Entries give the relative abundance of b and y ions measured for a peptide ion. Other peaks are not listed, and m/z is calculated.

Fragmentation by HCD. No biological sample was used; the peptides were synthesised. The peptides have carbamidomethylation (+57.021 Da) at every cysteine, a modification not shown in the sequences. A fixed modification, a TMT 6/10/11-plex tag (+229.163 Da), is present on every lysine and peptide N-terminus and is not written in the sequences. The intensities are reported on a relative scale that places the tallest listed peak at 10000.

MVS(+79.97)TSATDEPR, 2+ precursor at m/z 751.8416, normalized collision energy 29
175.119;1600(y1) 272.172;10000(y2) 361.211;2200(b1) 401.214;3799(y3) 460.279;1500(b2)
516.241;400(y4) 617.289;200(y5) 775.358;400(y7) 876.406;1200(y8) 1102.469;900(b8)
1231.511;800(b9)

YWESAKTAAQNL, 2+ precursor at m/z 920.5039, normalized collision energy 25
246.145;900(y2) 374.203;300(y3) 393.234;2100(b1) 445.241;300(y4) 579.313;1000(b2)
612.345;1300(b6 2+) 617.325;300(y6) 662.869;1200(b7 2+) 698.387;3101(b8 2+) 708.355;2000(b3)
733.906;3799(b9 2+) 795.387;400(b4) 797.935;10000(b10 2+) 854.957;8999(b11 2+) 866.425;400(b5)
974.583;500(y7) 1132.652;1200(y9) 1223.682;700(b6) 1261.695;800(y10) 1324.730;300(b7)
1395.767;300(b8) 1447.774;1100(y11) 1466.804;400(b9)

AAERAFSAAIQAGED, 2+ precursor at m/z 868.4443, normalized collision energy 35
134.045;300(y1) 263.087;400(y2) 301.207;900(b1) 320.109;400(y3) 372.244;500(b2)
391.146;500(y4) 481.766;500(b7 2+) 501.287;500(b3) 517.285;1600(b8 2+) 519.205;500(y5)
552.804;6201(b9 2+) 609.346;4199(b10 2+) 657.388;400(b4) 673.375;10000(b11 2+) 708.893;2800(b12 2+)
728.425;200(b5) 737.404;2300(b13 2+) 801.925;1600(b14 2+) 875.494;200(b6) 962.526;200(b7)
1033.563;600(b8) 1104.600;2000(b9) 1217.684;1400(b10) 1235.601;200(y12) 1345.743;500(b11)
1416.780;100(b12) 1435.681;200(y14) 1473.801;100(b13)